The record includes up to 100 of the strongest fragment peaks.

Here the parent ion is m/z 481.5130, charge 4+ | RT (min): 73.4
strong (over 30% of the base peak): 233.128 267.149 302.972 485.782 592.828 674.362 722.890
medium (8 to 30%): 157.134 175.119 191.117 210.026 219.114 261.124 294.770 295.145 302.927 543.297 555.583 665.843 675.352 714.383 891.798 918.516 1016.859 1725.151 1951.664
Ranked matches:
  FFALPYVDHFLRLER: 99%
PTMs: none; Monoisotopic mass: 1922.0203 Da; Precursor error: +1.4 ppm; Share of listed intensity explained: 72%; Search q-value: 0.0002; Protein match: Large ribosomal subunit protein uL29m (MRPL47, Q9HD33); Organism: Homo sapiens; Neutral mass: 1922.023 Da; Order not shown by the fragments: A3-L4, H9-E14
Fragment assignments:
y(1)	175.119
int(FA-CO)	191.117
int(FA)	219.114
int(PY-CO)	233.128
int(PY)	261.124
a(2)	267.149
b(2)	295.145
y(7)^2	485.782
y(8)^2	543.297
y(9)^2	592.828
y(10)-NH3^2	665.843
y(10)^2	674.362
y(11)-NH3^2	714.383
y(11)^2	722.890

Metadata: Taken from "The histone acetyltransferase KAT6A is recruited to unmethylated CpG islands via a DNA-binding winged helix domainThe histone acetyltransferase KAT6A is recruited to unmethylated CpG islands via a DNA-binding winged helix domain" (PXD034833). organism=Homo sapiens. Experimental condition: strain: HEK293; material: cells; extract: FLAG immunoprecipitation. The proteins were cleaved with trypsin. The measurements used Q Exactive HF as the mass spectrometer and HCD for fragmentation.